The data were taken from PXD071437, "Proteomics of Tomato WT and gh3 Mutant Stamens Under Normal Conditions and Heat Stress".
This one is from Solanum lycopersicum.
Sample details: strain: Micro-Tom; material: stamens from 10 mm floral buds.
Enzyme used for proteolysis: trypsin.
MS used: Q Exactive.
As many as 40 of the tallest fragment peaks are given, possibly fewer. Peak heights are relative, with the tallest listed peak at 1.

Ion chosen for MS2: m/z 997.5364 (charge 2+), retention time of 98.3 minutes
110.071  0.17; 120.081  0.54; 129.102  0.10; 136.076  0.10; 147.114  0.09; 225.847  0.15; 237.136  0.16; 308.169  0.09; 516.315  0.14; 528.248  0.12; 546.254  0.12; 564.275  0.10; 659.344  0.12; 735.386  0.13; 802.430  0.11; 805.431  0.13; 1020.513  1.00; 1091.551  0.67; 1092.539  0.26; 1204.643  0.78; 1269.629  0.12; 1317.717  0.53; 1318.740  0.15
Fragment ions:
120.08  imm(F)
129.10  y1-H2O
147.11  y1
516.32  y4
546.25  b5-H2O
564.28  b5
659.34  b6-H2O
805.43  y7
1020.51  y10
1091.55  y11
1204.64  y12
1317.72  y13
Best hit: ELFSSILLAGGTASMQQLK, 90%
Modified residues: none
Precursor mass error: +1.4 ppm
Matched intensity: 74%
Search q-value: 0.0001
From protein: Actin-related protein 4 (LOC101260909, A0A3Q7J882)
Residues: 349-367
Protein's organism: Solanum lycopersicum
Neutral mass: 1993.058 Da
Residues whose order the peaks leave open: E1-S5, G10-T12, A13-M15, Q16-L18